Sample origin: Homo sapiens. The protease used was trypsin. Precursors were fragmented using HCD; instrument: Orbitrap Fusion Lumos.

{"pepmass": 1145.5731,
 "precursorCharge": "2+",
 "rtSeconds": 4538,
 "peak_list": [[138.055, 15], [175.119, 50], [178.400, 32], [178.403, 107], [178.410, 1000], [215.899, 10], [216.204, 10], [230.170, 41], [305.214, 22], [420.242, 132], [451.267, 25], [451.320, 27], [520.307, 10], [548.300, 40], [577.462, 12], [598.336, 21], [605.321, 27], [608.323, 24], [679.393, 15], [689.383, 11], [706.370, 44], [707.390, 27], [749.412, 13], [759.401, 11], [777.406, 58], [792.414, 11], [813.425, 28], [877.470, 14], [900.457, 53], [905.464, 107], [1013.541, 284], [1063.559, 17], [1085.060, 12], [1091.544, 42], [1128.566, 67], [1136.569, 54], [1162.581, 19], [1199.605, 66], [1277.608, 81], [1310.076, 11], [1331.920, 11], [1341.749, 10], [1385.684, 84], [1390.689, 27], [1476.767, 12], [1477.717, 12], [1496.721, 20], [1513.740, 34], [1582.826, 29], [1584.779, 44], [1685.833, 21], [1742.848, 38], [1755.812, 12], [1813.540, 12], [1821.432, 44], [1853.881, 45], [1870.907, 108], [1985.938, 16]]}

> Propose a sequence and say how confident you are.
* (tmtpro)-DQGTAQWADLSSQFYLR (almost certain)

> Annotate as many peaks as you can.
y1 (175.119) | y3 (451.267) | y4 (598.336) | y6 (813.425) | y7 (900.457) | y8 (1013.541) | y9 (1128.566) | y10 (1199.605) | y11 (1385.684) | y12 (1513.740) | y13 (1584.779) | y14 (1685.833) | y15 (1742.848) | y16 (1870.907) | b1 (420.242) | b2 (548.300) | b3 (605.321) | b4 (706.370) | b5 (777.406) | b6 (905.464) | b7 (1091.544) | b8 (1162.581) | b9 (1277.608) | b10 (1390.689) | b11 (1477.717) | y12-NH3 (1496.721) | y16-NH3 (1853.881) | b5-H2O (759.401) | a2 (520.307) | a5 (749.412) | a6 (877.470) | precursor-H2O++ (1136.569) | whole tag (305.214)

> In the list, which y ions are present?
y1, y3, y4, y6, y7, y8, y9, y10, y11, y12, y13, y14, y15 and y16.